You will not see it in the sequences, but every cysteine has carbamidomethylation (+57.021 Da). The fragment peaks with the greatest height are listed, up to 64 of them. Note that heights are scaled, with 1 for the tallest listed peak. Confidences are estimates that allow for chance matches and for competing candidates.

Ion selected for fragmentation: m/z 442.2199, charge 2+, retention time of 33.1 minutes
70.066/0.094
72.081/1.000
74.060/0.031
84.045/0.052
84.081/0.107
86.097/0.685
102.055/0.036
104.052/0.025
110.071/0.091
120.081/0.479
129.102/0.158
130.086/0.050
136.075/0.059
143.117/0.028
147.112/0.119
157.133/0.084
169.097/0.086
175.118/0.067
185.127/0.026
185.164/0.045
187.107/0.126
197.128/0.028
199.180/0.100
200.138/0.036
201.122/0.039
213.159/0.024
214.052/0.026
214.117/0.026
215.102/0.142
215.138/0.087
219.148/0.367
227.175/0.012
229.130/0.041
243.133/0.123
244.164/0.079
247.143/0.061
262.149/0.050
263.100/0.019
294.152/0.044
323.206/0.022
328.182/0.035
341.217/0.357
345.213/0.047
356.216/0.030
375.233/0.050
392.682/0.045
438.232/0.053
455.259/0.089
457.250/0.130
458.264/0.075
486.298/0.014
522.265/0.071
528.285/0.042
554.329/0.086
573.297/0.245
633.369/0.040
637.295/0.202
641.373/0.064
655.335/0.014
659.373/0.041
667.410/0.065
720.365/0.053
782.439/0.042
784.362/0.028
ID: VFDM(ox)ISR - 99%
Modified residues: oxidation on M4; Elemental formula: C38H62N10O12S; Intensity explained: 53%; Bonds covered: 6 of 6; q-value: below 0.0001; Order not fixed by the main ion series: none
Ion assignments: 72.08: immonium V; 86.10: immonium L/I; 104.05: immonium M; 120.08: immonium F; 175.12: y1; 201.12: int(IS); 219.15: a2; 229.13: b2-H2O; 247.14: b2; 262.15: y2; 263.10: int(FD); 375.23: y3; 392.68: y6 2+; 522.27: y4; 573.30: y5-CH4SO; 637.30: y5; 720.37: y6-CH4SO; 784.36: y6
Further peaks fit a co-eluting peptide: VDIVNPPK/2 at m/z 441.26, with 147.11: y1; 215.10: b2; 244.16: y2; 328.18: b3; 341.22: y3; 455.26: y4; 554.33: y5; 667.41: y6; 782.44: y7

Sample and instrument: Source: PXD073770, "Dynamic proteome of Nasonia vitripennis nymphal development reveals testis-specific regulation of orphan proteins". Biological source: Nasonia vitripennis. Proteins were proteolysed with trypsin. Data acquired on Q Exactive HF.